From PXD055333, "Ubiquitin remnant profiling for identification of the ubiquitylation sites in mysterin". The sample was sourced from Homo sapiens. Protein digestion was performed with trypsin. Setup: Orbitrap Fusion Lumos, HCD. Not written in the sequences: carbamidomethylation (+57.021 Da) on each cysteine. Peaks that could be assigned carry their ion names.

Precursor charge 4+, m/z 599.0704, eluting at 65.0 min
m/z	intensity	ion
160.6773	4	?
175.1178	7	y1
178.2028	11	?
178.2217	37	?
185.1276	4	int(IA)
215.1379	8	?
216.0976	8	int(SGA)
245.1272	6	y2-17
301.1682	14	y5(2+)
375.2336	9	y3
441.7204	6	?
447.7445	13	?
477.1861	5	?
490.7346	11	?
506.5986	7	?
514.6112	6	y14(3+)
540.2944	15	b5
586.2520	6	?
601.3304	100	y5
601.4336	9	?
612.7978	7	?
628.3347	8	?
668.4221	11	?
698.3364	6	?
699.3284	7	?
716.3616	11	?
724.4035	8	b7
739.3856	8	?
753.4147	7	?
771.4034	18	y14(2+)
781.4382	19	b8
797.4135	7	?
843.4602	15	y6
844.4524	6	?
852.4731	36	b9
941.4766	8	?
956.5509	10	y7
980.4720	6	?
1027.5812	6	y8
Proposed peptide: FAAHLIAGAPSEGSGALK(+114.04)PELSR
Probability: 90%
Other possibilities: nothing close
Modifications: a diglycine remnant of ubiquitin on K18
Calculated mass: 2392.2499 Da
Explained intensity: 57%
Cleavages seen: 10 of 22
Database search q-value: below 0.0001